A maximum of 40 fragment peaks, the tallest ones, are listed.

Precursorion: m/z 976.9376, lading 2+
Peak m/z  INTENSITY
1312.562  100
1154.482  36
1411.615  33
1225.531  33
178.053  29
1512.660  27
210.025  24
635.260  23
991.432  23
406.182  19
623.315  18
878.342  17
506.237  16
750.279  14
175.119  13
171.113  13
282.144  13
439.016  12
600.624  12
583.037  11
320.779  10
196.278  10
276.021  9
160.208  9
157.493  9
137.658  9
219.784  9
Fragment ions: 1312.562 -> y(11), 1154.482 -> y(9), 1411.615 -> y(12), 1225.531 -> y(10), 1512.660 -> y(13), 635.260 -> y(5), 991.432 -> y(8), 406.182 -> y(3), 623.315 -> b(8)-H2O, 878.342 -> y(7), 750.279 -> y(6), 175.119 -> y(1)
Candidates:
  GAGGPTTVSAYLQDNDAC(+57.02)R [0.90]
Calculated mass: 1951.8694 Da
Mass error: -4.5 ppm
Explained intensity: 65%
Bonds covered: 11 of 18
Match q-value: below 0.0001
Protein: RNA-editing substrate-binding complex 5 protein domain-containing protein (LtaPh_3313600, A0A640KQ41)
Protein positions: 106-124
Precursor neutral mass: 1951.861 Da
Order taken from the database: G1-T6, N15-D16, A17-C18

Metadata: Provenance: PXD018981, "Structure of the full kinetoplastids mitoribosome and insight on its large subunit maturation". The study's record names Leishmania tarentolae and Trypanosoma cruzi cruzi. Proteins were digested with trypsin. The measurements used Q Exactive as the mass spectrometer and HCD for fragmentation.